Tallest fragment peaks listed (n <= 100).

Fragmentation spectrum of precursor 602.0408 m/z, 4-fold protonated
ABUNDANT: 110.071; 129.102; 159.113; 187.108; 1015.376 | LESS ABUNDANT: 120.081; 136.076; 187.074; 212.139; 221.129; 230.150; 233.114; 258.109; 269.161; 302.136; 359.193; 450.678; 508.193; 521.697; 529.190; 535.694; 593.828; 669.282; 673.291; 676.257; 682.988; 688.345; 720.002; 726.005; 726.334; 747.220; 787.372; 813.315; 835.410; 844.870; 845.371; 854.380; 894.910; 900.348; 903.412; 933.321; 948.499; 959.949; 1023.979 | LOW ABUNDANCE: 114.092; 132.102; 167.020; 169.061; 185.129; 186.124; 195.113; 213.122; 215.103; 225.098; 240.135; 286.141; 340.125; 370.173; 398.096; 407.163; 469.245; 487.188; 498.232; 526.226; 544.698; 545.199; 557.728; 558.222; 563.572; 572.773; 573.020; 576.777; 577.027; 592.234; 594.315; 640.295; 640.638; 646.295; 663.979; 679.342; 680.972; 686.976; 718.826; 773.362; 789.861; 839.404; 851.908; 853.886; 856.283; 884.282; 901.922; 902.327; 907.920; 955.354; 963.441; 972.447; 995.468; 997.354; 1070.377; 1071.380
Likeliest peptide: TKEGALCEENMRGVRFDVHDV (99%)
Mass error: +3.2 ppm; Cleavages seen: 11 of 20; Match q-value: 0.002; From protein: Elongation factor 2 (EEF2, P13639); Location: 687-707; Observed mass: 2404.134 Da; Order taken from the database: E9-D17, D20-V21
Annotated peaks:
  233.114 y2
  370.173 y3
  469.245 y4
  787.372 y13²⁺
  851.908 y14²⁺
  903.412 y15²⁺
  959.949 y16²⁺
  640.295 y16³⁺
  995.468 y17²⁺
  663.979 y17³⁺
  1023.979 y18²⁺
  682.988 y18³⁺
  726.005 y19³⁺
  576.777 y20⁴⁺
  230.150 b2
  359.193 b3
  215.103 y2-H2O
  212.139 b2-H2O
  213.122 b2-NH3
  673.291 b12-NH3²⁺
  258.109 internal EGA
  110.071 imm(H)
  120.081 imm(F)
  577.027 y20⁴⁺ isotope
  726.334 y19³⁺ isotope

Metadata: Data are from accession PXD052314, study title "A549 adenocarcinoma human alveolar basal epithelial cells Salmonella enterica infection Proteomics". Organisms in this study: Escherichia coli and Homo sapiens. Recorded for this sample: strain: A549; material: cells. These peptides were analyzed without prior protease digestion. Acquisition: HCD on Orbitrap Exploris 480.